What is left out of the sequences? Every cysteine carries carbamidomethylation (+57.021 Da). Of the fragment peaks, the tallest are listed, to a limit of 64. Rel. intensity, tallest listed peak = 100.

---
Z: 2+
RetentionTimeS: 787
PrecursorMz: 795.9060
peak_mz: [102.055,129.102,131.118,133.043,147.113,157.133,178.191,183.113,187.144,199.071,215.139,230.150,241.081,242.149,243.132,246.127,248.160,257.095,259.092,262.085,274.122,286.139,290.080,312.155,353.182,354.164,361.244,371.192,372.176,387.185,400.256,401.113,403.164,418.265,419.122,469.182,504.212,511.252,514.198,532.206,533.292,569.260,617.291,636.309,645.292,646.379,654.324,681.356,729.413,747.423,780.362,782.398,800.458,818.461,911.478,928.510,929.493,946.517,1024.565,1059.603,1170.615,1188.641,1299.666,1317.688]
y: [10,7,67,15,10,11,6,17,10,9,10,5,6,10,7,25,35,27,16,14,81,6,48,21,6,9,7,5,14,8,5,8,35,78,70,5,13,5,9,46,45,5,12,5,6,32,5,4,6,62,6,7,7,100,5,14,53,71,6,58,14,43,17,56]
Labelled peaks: 147.11 = y1, 248.16 = y2, 361.24 = y3, 418.27 = y4, 533.29 = y5, 646.38 = y6, 747.42 = y7, 818.46 = y8, 946.52 = y9, 1059.60 = y10, 1188.64 = y11, 1317.69 = y12, 274.12 = b2, 403.16 = b3, 532.21 = b4, 645.29 = b5, 129.10 = y1-H2O, 230.15 = y2-H2O, 400.26 = y4-H2O, 729.41 = y7-H2O, 928.51 = y9-H2O, 929.49 = y9-NH3, 1299.67 = y12-H2O, 514.20 = b4-H2O, 246.13 = a2, 504.21 = a4, 617.29 = a5, 187.14 = internal TL-CO, 215.14 = internal TL, 241.08 = internal EE-H2O, 242.15 = internal LQ, 243.13 = internal EL, 259.09 = internal EE, 262.09 = internal CE-CO, 286.14 = internal LDG, 290.08 = internal CE, 353.18 = internal ELQ-H2O, 354.16 = internal EEL-H2O, 371.19 = internal ELQ, 372.18 = internal EEL, 387.19 = internal TLDG, 401.11 = internal CEE-H2O, 419.12 = internal CEE, 102.06 = imm(E), 133.04 = imm(C(cam))
Match: LCEELQATLDGLTK (prob. 99%)
Precursor mass error: +0.2 ppm | Cleavages seen: 12 of 13 | Residues the ladder does not order: L1-C2

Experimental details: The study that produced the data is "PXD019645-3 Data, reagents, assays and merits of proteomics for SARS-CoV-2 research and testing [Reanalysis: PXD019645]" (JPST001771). Conditions of this sample: material: cells. The digesting enzyme was trypsin. Run on Orbitrap Fusion Lumos.